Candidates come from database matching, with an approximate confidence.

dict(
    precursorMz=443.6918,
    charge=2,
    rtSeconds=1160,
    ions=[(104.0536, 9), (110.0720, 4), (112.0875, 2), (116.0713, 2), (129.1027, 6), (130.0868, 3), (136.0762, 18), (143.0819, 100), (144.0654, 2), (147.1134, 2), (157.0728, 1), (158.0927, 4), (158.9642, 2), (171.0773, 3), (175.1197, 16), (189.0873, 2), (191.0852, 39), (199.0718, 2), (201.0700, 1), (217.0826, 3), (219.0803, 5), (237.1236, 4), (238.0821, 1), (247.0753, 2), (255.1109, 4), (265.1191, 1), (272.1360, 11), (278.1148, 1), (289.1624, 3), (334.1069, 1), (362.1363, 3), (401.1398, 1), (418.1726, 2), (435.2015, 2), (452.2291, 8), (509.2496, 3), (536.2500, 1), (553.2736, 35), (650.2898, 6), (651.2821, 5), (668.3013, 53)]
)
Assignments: 668.3013: y5 | 191.0852: a2 | 553.2736: y4 | 136.0762: imm Y | 175.1197: y1 | 272.1360: y2-NH3 | 104.0536: imm M | 452.2291: y3 | 650.2898: y5-H2O | 219.0803: b2 | 237.1236: int TY-CO | 158.0927: y1-NH3 | 217.0826: int DT | 289.1624: y2 | 435.2015: y3-NH3 | 112.0875: imm R-NH3 | 247.0753: int MD | 199.0718: int DT-H2O | 189.0873: int DT-CO | 278.1148: int YN | 265.1191: int TY | 201.0700: b2-H2O | 334.1069: b3 | 536.2500: y4-NH3
Best candidate: SMDTYNR
ID confidence: 99%
Mods: none
Precursor mass error: +4.5 ppm
Protein match: SSD domain-containing protein (HMPREF9195_00401, A0AA87NNA2)
Order not shown by the fragments: S1-M2

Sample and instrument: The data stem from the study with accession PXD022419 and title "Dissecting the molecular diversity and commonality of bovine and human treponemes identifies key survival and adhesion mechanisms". Sample conditions: material: cell pellet. Protease used: trypsin. MS instrument: Q Exactive.